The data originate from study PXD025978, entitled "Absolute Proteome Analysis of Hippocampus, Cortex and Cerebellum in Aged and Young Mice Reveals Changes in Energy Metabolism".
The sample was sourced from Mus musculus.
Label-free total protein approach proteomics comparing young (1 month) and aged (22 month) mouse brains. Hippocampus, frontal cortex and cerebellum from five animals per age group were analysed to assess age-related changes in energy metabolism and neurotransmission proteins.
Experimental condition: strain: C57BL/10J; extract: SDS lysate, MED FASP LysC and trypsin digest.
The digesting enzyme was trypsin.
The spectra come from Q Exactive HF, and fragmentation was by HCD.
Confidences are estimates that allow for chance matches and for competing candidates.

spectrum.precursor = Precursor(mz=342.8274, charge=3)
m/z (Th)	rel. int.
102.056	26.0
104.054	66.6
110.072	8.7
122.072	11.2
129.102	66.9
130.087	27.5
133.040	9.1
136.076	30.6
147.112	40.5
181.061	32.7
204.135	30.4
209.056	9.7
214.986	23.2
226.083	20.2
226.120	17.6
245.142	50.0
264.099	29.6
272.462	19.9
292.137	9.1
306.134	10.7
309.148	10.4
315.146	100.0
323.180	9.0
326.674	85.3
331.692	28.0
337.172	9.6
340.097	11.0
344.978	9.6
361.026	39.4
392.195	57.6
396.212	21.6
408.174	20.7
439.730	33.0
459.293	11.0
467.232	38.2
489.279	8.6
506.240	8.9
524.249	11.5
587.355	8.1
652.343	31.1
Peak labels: 102.056 = a1, 104.054 = imm. M, 129.102 = y1-H2O, 130.087 = y1-NH3, 136.076 = imm. Y, 147.112 = y1, 204.135 = y2, 226.083 = b2-H2O, 245.142 = y4++, 326.674 = y5++, 392.195 = y6++, 489.279 = y4, 506.240 = internal-YREG, 652.343 = y5
Shortlist: {"ENMYREGK": "very strong, 99%"}
PTMs: none
Molecular formula: C42H67N13O15S
Explained intensity: 50%
Backbone bonds with an ion: 5 of 7
Organism: Mus musculus
Measured neutral mass: 1025.460 Da